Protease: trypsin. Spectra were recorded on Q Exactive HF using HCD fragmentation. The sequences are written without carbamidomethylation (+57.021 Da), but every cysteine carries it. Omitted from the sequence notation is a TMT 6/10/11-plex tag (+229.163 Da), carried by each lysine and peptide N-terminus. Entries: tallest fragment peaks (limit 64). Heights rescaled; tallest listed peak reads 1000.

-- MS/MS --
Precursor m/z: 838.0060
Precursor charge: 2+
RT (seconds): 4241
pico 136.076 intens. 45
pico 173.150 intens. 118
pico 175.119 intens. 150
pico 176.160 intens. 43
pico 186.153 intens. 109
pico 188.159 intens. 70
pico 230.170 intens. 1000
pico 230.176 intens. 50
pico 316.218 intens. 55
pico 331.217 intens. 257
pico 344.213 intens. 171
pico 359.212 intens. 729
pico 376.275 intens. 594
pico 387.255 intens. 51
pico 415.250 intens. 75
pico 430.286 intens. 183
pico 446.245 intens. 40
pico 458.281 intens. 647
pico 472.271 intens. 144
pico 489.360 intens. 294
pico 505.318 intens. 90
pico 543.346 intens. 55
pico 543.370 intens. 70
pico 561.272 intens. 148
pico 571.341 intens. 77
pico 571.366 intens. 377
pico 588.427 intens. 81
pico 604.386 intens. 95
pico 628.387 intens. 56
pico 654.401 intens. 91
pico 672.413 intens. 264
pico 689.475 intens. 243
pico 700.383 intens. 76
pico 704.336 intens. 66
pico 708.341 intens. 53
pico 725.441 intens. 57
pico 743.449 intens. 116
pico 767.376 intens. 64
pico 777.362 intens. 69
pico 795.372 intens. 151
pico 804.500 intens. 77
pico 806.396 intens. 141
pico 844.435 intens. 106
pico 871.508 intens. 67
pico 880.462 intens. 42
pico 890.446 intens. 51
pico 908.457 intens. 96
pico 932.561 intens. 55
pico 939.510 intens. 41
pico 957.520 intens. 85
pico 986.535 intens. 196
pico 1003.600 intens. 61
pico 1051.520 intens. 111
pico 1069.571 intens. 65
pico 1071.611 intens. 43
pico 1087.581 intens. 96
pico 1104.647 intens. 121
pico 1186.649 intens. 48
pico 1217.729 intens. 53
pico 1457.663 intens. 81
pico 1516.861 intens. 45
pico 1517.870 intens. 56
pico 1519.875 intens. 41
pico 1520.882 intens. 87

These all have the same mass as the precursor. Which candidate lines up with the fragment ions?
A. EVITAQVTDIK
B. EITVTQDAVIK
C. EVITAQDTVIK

C, that is, EVITAQDTVIK. Ion types: b and y; matched: 16 for A, 8 for B and 18 for C.

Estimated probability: 0.99
Marked peaks: 376.28 -> y1+, 489.36 -> y2+, 588.43 -> y3+, 689.48 -> y4+, 804.50 -> y5+, 932.56 -> y6+, 1003.60 -> y7+, 1104.65 -> y8+, 1217.73 -> y9+, 359.21 -> b1+, 458.28 -> b2+, 571.37 -> b3+, 672.41 -> b4+, 743.45 -> b5+, 871.51 -> b6+, 986.54 -> b7+, 1087.58 -> b8+, 1186.65 -> b9+, 654.40 -> b4-H2O+, 725.44 -> b5-H2O+, 1069.57 -> b8-H2O+, 331.22 -> a1+, 430.29 -> a2+, 543.37 -> a3+, 230.17 -> cleaved tag
Probable second peptide in the scan: NAGVEGSLIVEK, 2+, precursor 837.50. Ions: 415.25 -> b2+, 472.27 -> b3+, 505.32 -> y2+, 571.34 -> b4+, 604.39 -> y3+, 700.38 -> b5+, 844.44 -> b7+, 957.52 -> b8+